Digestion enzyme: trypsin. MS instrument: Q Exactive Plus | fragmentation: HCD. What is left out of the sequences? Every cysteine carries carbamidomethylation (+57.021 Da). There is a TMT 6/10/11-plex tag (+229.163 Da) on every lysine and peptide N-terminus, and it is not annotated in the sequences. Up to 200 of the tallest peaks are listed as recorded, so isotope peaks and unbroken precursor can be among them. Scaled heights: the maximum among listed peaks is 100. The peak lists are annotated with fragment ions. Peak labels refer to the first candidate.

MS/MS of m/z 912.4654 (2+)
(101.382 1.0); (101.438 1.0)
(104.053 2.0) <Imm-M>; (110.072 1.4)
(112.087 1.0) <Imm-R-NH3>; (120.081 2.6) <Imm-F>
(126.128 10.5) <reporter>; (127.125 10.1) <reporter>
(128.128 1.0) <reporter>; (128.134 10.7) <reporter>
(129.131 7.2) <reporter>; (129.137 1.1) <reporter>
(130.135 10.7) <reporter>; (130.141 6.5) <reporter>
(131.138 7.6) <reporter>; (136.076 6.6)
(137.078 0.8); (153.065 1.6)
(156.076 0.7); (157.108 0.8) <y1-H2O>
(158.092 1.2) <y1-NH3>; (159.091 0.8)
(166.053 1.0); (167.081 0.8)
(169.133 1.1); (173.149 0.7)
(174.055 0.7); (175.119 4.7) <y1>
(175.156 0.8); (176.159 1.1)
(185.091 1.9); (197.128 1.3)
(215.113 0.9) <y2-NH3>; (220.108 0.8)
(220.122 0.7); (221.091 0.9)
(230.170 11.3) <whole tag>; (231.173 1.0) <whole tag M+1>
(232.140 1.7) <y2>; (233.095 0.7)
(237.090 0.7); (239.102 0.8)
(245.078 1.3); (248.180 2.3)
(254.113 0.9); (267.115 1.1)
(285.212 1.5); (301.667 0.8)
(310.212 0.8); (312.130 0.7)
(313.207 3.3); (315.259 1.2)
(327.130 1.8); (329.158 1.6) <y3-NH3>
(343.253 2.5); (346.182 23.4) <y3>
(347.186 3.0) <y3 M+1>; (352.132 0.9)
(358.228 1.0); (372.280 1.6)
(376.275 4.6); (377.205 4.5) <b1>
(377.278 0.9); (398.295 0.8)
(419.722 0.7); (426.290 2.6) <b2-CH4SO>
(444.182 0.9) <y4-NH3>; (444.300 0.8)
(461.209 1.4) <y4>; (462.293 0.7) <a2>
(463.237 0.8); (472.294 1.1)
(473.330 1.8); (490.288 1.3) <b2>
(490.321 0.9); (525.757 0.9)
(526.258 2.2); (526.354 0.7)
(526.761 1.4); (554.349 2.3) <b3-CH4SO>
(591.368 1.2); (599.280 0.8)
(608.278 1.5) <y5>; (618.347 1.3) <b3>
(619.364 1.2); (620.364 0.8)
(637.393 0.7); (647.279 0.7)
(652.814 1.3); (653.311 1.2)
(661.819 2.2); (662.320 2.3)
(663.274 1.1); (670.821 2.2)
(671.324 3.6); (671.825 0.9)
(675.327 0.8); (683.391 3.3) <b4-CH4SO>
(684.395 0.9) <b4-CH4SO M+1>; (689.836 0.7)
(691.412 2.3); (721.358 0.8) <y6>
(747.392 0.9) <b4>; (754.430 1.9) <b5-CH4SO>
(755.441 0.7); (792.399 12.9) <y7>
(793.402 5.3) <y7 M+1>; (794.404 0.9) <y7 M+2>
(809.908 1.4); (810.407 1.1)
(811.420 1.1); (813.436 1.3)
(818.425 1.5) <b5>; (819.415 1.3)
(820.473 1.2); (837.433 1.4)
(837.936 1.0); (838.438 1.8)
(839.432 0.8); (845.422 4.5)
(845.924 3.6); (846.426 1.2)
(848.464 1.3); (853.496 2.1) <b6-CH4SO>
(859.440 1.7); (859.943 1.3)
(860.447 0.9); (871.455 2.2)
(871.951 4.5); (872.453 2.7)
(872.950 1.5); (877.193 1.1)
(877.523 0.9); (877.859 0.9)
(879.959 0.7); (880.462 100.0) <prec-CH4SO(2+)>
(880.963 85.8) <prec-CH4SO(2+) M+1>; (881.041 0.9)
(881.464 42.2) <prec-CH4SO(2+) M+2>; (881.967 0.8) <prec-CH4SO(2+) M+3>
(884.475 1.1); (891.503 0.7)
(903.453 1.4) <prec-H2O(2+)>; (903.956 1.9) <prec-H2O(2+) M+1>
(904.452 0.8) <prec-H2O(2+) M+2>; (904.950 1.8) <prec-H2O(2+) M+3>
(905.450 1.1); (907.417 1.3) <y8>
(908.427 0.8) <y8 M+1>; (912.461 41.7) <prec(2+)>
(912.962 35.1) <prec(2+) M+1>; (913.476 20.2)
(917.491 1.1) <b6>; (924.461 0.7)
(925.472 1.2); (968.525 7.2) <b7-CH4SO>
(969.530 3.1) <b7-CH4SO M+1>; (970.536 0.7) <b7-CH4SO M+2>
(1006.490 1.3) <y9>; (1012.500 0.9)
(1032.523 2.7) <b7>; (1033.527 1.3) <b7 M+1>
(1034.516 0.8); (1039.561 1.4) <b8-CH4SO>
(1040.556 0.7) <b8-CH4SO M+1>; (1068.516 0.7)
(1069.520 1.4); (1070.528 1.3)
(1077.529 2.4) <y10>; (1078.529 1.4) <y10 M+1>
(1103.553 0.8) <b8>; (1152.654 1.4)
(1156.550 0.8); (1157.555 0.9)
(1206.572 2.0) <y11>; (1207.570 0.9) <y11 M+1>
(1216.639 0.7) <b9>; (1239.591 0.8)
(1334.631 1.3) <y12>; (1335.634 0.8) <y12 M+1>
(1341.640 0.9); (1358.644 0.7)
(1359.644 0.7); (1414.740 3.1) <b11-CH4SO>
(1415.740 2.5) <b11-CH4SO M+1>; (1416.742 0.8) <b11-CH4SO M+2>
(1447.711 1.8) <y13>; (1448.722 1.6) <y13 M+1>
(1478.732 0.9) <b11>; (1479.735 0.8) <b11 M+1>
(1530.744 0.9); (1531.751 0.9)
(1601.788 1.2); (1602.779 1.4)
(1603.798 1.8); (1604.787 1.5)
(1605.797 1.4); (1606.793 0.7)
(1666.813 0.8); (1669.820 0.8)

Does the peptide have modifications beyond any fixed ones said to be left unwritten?
Yes, namely oxidation on M1.

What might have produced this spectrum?
M(+15.99)LQEAVDALFDNGR
ID confidence: near certain, 99%

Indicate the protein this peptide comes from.
DNA-directed RNA polymerase subunit beta' (rpoC, A0A6P1ZI03), residues 304 to 317.

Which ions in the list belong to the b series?
b1, b2, b3, b4, b5, b6, b7, b8, b9 and b11.

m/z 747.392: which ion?
The signal at m/z 747.392 corresponds to b4, namely the first 4 residues (MLQE), charge 1+.